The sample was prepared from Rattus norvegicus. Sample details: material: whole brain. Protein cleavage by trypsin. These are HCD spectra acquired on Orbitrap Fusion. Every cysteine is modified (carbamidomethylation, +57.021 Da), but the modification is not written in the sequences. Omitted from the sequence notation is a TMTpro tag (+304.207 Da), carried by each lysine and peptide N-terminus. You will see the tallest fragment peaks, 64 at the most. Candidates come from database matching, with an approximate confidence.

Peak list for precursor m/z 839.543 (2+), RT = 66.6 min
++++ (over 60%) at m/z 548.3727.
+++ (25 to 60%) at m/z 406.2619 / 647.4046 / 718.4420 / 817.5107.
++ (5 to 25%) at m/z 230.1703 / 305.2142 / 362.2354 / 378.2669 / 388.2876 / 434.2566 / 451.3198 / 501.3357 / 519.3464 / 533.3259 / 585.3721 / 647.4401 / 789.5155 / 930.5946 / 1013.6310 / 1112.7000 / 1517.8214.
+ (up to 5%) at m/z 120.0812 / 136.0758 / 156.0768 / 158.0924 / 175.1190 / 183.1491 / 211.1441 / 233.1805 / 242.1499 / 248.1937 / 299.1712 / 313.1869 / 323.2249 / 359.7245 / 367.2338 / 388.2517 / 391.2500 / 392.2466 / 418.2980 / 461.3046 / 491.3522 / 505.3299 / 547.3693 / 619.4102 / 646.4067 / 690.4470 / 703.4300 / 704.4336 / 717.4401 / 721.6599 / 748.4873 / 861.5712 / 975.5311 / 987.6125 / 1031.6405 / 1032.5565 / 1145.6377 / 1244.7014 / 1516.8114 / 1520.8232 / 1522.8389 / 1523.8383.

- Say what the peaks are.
  242.15 is internal IQ; 299.17 is internal QAV; 305.21 is cleaved tag; 313.19 is internal IQA; 378.27 is a1; 406.26 is b1; 451.32 is y1; 491.35 is a2; 501.34 is b2-H2O; 519.35 is b2; 548.37 is y2; 619.41 is a3; 647.40 is b3; 647.44 is y3; 690.45 is a4; 718.44 is b4; 748.49 is y4; 789.52 is a5; 817.51 is b5; 861.57 is y5; 930.59 is b6; 1013.63 is b7-H2O; 1031.64 is b7; 1112.70 is b8-H2O

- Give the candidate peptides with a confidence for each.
  * TIQAVLTVPK, probability 99%